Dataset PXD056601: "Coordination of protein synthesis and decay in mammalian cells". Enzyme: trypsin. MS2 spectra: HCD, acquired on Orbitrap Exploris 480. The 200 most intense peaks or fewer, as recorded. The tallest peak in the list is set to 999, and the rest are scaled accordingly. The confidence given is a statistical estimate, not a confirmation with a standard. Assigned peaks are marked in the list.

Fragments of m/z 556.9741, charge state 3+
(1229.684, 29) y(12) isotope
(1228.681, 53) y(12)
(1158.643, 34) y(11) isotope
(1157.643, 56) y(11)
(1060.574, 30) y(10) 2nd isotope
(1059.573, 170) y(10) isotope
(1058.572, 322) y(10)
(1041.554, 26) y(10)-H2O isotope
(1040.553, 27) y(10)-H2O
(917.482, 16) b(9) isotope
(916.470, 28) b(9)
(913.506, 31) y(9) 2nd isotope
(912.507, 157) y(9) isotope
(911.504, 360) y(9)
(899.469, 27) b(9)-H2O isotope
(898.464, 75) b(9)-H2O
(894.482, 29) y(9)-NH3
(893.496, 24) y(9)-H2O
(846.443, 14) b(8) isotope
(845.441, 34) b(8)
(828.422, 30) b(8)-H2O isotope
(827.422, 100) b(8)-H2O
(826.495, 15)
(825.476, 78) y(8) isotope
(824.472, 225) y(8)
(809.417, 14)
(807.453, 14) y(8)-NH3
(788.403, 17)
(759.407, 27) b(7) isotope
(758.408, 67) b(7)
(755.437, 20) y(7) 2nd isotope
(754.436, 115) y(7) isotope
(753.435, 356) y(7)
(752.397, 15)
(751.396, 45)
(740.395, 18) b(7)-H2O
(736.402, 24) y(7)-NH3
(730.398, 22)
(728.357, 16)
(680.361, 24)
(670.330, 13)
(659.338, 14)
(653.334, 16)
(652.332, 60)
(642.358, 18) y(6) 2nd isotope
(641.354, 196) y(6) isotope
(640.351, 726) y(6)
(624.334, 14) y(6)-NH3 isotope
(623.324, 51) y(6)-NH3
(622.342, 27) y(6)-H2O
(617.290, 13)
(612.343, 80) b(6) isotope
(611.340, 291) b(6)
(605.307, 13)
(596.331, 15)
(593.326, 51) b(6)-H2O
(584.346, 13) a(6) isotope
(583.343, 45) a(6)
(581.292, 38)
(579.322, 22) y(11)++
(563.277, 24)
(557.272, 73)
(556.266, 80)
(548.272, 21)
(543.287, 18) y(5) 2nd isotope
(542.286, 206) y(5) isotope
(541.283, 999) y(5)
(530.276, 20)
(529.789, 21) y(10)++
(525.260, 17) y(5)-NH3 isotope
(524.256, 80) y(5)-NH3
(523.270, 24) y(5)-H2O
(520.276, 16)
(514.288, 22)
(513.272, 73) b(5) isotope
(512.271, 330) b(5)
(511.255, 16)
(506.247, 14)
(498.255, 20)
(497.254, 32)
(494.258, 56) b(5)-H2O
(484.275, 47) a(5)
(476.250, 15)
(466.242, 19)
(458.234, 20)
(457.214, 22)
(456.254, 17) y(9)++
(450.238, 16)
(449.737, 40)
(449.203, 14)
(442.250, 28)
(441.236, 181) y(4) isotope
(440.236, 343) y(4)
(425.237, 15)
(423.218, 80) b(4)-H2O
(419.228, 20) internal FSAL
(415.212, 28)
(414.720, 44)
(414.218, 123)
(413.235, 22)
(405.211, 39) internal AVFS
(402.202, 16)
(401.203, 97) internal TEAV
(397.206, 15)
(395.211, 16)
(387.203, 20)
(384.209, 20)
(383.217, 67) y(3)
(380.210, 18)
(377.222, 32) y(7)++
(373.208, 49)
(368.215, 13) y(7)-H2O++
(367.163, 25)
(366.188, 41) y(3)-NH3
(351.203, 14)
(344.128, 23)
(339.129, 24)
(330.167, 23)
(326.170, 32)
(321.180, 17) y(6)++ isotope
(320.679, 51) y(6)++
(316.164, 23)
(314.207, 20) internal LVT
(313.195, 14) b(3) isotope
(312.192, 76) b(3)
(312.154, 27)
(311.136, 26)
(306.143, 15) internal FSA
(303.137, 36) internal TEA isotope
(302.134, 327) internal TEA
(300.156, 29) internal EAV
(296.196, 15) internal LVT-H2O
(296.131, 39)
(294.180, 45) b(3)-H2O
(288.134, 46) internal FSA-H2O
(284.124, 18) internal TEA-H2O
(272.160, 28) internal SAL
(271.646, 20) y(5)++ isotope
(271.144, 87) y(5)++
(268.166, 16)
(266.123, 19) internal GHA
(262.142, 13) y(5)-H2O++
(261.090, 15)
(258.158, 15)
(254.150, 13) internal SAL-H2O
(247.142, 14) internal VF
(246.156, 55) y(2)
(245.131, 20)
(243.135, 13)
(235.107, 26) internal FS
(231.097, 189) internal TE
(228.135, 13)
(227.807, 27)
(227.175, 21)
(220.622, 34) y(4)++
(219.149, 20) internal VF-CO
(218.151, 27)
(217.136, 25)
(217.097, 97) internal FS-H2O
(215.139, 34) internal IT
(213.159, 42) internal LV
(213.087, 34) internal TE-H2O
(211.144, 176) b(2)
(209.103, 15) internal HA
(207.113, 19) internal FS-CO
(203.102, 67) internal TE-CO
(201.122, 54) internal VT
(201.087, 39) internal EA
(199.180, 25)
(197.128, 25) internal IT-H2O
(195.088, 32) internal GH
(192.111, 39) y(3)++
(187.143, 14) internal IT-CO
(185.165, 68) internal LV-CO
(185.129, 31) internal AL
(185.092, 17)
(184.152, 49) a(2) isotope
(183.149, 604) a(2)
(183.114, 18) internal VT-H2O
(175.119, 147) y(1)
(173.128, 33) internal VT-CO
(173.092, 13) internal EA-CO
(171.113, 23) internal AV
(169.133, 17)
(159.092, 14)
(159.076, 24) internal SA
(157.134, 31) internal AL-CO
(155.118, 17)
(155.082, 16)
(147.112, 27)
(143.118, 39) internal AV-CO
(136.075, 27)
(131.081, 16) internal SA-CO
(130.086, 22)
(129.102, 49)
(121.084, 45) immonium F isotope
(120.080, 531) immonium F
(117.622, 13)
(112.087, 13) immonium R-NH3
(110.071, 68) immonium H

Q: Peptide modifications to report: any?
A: None.

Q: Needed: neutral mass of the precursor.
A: Subtract 1.00728 from the m/z and multiply the result by 3: 1667.900 Da.

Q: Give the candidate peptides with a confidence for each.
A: PITEAVFSALVTGHAR, 0.99

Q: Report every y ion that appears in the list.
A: y1, y2, y3, y4, y5, y6, y7, y8, y9, y10, y11 and y12.

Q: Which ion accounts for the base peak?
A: The peak at m/z 541.283 is assigned to y(5), which represents the last 5 residues (TGHAR), charge 1+.

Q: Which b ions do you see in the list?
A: b2, b3, b5, b6, b7, b8 and b9.